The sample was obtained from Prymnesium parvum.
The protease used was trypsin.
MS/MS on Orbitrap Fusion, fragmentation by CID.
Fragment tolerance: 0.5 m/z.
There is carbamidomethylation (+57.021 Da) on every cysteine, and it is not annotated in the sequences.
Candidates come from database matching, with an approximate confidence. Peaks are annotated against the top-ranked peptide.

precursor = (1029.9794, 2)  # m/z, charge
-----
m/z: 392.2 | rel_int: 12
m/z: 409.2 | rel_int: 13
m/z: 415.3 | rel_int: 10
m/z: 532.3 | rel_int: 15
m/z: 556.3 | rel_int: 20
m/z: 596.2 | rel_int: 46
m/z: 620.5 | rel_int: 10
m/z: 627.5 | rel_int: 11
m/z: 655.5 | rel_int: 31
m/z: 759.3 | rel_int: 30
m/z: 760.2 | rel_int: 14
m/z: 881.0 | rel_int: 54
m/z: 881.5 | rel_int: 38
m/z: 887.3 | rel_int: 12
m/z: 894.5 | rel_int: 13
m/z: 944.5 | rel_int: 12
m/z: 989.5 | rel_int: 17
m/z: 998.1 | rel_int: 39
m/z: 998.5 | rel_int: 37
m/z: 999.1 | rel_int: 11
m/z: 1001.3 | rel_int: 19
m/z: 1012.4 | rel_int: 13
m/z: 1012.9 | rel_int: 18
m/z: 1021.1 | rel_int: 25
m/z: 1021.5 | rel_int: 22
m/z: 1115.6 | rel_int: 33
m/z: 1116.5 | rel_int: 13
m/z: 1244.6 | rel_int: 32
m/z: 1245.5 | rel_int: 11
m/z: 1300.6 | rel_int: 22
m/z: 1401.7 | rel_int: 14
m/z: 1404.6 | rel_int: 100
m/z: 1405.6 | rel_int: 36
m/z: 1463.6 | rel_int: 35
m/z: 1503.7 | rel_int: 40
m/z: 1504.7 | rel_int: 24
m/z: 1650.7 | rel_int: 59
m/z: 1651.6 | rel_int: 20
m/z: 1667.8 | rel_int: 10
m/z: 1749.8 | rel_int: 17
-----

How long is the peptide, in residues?
The peptide has 18 residues.

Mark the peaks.
* 392.2 = y4
* 596.2 = y6 +GM[+15.9949]
* 759.3 = y7 +Y
* 887.3 = y8 +Q
* 1001.3 = y9 +N
* 1115.6 = y10 +N
* 1244.6 = y11 +E
* 1404.6 = y12 +C
* 1503.7 = y13 +V
* 1650.7 = y14 +F
* 1749.8 = y15 +V
* 409.2 = b4
* 556.3 = b5 +F
* 655.5 = b6 +V
* 944.5 = b8 +CE
* 1300.6 = b11 +NNQ
* 1463.6 = b12 +Y
* 1667.8 = b14 +GM[+15.9949]
* 627.5 = a6
* 1021.1 = precursor-H2O²⁺
* 760.2 = y7 M+1
* 1116.5 = y10 M+1
* 1245.5 = y11 M+1
* 1405.6 = y12 M+1
* 1504.7 = y13 M+1
* 1651.6 = y14 M+1

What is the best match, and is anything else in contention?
{"LPVVFVCENNQYGM[+15.9949]GTSK": "99%"}